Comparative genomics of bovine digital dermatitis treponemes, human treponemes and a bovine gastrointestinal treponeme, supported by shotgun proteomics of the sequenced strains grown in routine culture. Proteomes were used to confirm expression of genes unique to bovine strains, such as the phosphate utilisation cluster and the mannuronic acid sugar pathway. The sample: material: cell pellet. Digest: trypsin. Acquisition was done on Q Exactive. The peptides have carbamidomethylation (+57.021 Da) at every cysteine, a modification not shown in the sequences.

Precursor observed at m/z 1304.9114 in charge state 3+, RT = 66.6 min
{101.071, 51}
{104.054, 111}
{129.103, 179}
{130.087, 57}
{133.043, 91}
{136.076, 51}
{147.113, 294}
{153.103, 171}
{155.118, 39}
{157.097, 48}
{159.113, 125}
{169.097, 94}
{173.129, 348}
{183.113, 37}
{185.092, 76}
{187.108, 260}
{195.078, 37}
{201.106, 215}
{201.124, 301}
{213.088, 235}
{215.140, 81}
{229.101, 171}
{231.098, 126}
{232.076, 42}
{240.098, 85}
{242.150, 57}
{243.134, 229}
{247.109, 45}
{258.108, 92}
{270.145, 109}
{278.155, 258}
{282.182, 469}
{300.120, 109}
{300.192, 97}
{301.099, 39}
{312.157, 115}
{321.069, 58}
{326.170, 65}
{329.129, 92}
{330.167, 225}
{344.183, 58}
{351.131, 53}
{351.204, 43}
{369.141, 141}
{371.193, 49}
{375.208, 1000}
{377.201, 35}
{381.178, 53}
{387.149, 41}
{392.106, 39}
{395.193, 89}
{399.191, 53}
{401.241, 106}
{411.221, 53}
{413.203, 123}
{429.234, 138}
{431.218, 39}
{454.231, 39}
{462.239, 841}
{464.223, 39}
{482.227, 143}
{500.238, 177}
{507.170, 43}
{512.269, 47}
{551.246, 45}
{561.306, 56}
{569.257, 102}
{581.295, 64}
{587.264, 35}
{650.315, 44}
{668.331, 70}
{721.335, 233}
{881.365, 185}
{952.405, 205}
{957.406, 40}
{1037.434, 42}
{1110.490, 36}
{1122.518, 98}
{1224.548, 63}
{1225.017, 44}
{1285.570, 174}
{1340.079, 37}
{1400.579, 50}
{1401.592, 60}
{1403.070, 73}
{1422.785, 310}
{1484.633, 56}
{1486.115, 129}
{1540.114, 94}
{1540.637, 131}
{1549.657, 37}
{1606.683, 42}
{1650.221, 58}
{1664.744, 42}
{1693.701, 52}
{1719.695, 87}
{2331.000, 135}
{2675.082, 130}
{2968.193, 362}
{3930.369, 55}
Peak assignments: 147.113 = y(1) +K, 278.155 = y(2) +M, 375.208 = y(3) +P, 462.239 = y(4) +S, 561.306 = y(5) +V, 721.335 = y(6) +C, 881.365 = y(7) +C, 952.405 = y(8) +A, 1122.518 = y(10) +GI, 1285.570 = y(11) +Y, 1400.579 = y(12) +D, 1719.695 = y(15) +FGD, 1403.070 = y(24)++, 2968.193 = y(25) +Y, 1484.633 = y(25)++, 187.108 = b(2) +VS, 300.192 = b(3) +I, 429.234 = b(4) +E, 129.103 = y(1)-H2O, 130.087 = y(1)-NH3, 957.406 = y(17)-H2O++, 1540.114 = y(26)-NH3++, 169.097 = b(2)-H2O, 282.182 = b(3)-H2O, 411.221 = b(4)-H2O, 512.269 = b(5)-H2O, 159.113 = a(2), 401.241 = a(4), 157.097 = int. SP-CO, 173.129 = int. SI-CO, 183.113 = int. SI-H2O, 185.092 = int. SP, 201.106 = int. PM-CO, 201.124 = int. SI, 213.088 = int. PD, 215.140 = int. IE-CO, 229.101 = int. PM, 231.098 = int. ET, 232.076 = int. AC, 242.150 = int. IQ, 243.134 = int. IE, 312.157 = int. SIE-H2O, 321.069 = int. CC, 326.170 = int. IET-H2O, 330.167 = int. SIE, 344.183 = int. IET, 392.106 = int. ACC, 507.170 = int. CCVS, 101.071 = immonium Q, 104.054 = immonium M, 133.043 = immonium C(cam), 136.076 = immonium Y, 1401.592 = y(12) isotope
Peptide: VSIETSSIQYENDDLMRPDFGDDYGIACCVSPMK
How sure: 99%
PTMs: only the fixed ones; Chemical formula: C165H254N42O60S4; Monoisotopic mass: 3911.6998 Da; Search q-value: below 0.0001; Residues the ladder does not order: V1-S2, T5-Q9, E11-D19, F20-D22, G25-I26